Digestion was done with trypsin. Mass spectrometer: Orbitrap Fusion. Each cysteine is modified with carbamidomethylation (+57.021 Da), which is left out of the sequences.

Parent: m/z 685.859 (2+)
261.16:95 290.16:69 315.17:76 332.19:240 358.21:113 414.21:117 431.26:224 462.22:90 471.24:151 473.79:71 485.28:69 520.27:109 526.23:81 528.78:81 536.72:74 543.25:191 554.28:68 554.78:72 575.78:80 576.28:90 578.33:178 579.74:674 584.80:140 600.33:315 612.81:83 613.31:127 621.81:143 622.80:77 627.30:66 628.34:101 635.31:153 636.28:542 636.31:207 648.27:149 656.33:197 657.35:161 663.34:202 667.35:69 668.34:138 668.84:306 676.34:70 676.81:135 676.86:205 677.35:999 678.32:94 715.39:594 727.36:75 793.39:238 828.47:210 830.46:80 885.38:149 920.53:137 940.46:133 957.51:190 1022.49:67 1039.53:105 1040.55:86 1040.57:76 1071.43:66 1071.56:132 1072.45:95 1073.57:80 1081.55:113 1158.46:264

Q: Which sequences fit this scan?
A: GNKNEIHFVQGK - secure

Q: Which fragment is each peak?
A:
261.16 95 unknown
290.16 69 unknown
315.17 76 y3-17
332.19 240 y3
358.21 113 unknown
414.21 117 b4
431.26 224 y4
462.22 90 b8-17^2
471.24 151 unknown
473.79 71 unknown
485.28 69 unknown
520.27 109 b9^2
526.23 81 b5-17
528.78 81 unknown
536.72 74 unknown
543.25 191 b5
554.28 68 unknown
554.78 72 unknown
575.78 80 b10-17^2
576.28 90 b10-17^2 isotope
578.33 178 y5
579.74 674 unknown
584.80 140 unknown
600.33 315 y10^2
612.81 83 b11^2
613.31 127 unknown
621.81 143 unknown
622.80 77 unknown
627.30 66 unknown
628.34 101 a6
635.31 153 unknown
636.28 542 unknown
636.31 207 unknown
648.27 149 unknown
656.33 197 b6
657.35 161 y11^2
663.34 202 unknown
667.35 69 unknown
668.34 138 unknown
668.84 306 unknown
676.34 70 unknown
676.81 135 unknown
676.86 205 p-18^2
677.35 999 p-17^2
678.32 94 unknown
715.39 594 y6
727.36 75 unknown
793.39 238 b7
828.47 210 y7
830.46 80 unknown
885.38 149 unknown
920.53 137 unknown
940.46 133 b8
957.51 190 y8
1022.49 67 b9-17
1039.53 105 b9
1040.55 86 unknown
1040.57 76 unknown
1071.43 66 unknown
1071.56 132 y9
1072.45 95 unknown
1073.57 80 unknown
1081.55 113 unknown
1158.46 264 unknown

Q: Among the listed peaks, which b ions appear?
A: b4, b5, b6, b7, b8, b9 and b11.

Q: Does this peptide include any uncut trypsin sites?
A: The missed-cleavage count is 1, with no cut after K3.